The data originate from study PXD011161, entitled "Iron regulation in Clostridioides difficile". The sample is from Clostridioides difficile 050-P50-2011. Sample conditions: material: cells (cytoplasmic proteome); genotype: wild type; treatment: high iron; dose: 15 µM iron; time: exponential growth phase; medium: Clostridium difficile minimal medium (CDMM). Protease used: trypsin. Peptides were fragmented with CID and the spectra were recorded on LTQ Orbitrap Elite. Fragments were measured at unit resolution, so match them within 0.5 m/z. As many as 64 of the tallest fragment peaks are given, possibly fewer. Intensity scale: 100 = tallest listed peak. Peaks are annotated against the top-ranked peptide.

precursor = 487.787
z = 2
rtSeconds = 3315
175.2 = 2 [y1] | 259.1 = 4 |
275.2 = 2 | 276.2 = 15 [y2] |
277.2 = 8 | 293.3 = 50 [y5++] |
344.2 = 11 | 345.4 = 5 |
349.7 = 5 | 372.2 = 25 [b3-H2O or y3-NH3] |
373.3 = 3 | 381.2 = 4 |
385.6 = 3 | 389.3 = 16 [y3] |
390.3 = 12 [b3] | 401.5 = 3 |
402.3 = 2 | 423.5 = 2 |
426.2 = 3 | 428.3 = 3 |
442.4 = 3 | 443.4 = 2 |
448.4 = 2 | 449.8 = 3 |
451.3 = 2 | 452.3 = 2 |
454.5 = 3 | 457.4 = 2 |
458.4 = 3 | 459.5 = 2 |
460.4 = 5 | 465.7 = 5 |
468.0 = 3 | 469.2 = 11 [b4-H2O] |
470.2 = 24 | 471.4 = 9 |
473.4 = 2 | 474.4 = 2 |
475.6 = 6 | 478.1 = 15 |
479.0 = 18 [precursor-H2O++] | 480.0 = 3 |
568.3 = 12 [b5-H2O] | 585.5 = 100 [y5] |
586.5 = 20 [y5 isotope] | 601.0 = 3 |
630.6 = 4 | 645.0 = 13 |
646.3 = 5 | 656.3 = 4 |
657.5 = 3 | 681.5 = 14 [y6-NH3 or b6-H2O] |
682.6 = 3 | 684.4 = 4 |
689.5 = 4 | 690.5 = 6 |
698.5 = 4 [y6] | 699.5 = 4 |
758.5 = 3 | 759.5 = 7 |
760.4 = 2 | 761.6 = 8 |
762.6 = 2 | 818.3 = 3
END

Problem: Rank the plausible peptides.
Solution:
  EFIPVITR (confidence 0.99)